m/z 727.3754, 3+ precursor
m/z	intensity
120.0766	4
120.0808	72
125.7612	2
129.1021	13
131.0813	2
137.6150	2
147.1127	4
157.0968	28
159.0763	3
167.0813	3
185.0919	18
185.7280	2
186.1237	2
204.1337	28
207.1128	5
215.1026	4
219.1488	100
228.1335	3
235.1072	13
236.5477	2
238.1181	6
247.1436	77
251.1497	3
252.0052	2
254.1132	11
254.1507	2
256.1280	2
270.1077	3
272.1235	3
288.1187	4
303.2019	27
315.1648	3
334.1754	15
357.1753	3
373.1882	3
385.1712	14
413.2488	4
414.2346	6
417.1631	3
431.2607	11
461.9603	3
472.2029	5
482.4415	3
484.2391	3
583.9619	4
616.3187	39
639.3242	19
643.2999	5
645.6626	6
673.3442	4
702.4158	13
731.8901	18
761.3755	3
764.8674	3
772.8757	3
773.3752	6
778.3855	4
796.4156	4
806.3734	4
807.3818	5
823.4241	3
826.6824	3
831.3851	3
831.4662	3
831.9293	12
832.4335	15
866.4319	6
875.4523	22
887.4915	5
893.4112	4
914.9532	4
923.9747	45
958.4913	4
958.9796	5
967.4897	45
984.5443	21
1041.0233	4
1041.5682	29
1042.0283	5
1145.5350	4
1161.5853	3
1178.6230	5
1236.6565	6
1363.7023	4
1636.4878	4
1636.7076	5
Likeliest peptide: VFSPSAEVQGHGPGQGTLQVGK (0.99)
Modifications: none | Molecular formula: C95H150N28O31 | Mass error: +1.0 ppm | Share of listed intensity explained: 84% | Cleavages seen: 17 of 21 | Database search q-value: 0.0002 | Protein match: 1-(5-phosphoribosyl)-5-((5-phosphoribosylamino)methylideneamino)imidazole-4-carboxamide isomerase (THSYN_09075, A0A2K8U675) | Position in protein: 35-56 | Organism: Candidatus Thiodictyon | Observed mass: 2179.104 Da | Residues whose order the peaks leave open: Q9-G10, G14-Q15, G16-L18
Fragment assignments: 147.1127 -> y(1); 204.1337 -> y(2); 303.2019 -> y(3); 431.2607 -> y(4); 702.4158 -> y(7); 887.4915 -> y(9); 984.5443 -> y(10); 1041.5682 -> y(11); 1178.6230 -> y(12); 1363.7023 -> y(14); 731.8901 -> y(15)++; 796.4156 -> y(16)++; 831.9293 -> y(17)++; 875.4523 -> y(18)++; 923.9747 -> y(19)++; 616.3187 -> y(19)+++; 967.4897 -> y(20)++; 1041.0233 -> y(21)++; 247.1436 -> b(2); 334.1754 -> b(3); 129.1021 -> y(1)-H2O; 186.1237 -> y(2)-H2O; 413.2488 -> y(4)-H2O; 414.2346 -> y(4)-NH3; 673.3442 -> y(14)-H2O++; 823.4241 -> y(17)-NH3++; 958.4913 -> y(20)-H2O++; 958.9796 -> y(20)-NH3++; 866.4319 -> b(18)-H2O++; 219.1488 -> a(2); 131.0813 -> SA-CO internal; 157.0968 -> VG internal; 159.0763 -> SA internal; 167.0813 -> SP-H2O internal; 185.0919 -> SP internal; 207.1128 -> FS-CO internal; 228.1335 -> VQ internal; 235.1072 -> FS internal; 238.1181 -> PSA-H2O internal; 254.1132 -> SPS-H2O internal; 256.1280 -> PSA internal; 270.1077 -> SAE-H2O internal; 272.1235 -> SPS internal; 288.1187 -> SAE internal; 357.1753 -> EVQ internal; 385.1712 -> PSAE internal; 484.2391 -> PSAEV internal; 120.0808 -> imm(F); 832.4335 -> y(17)++ M+1

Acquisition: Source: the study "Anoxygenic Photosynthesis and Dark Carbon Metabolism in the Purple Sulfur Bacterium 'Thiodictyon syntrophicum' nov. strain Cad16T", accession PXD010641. Species: Candidatus Thiodictyon syntrophicum str. Cad16. The sample: strain: Cad16T; genome: GCA_002813775.1; material: cells from in situ dialysis bag culture; medium: autotrophic Pfennig's medium II; setting: Lake Cadagno chemocline, in situ. Enzymatic digestion was performed using trypsin. The instrument was Q Exactive, and the fragmentation method was HCD.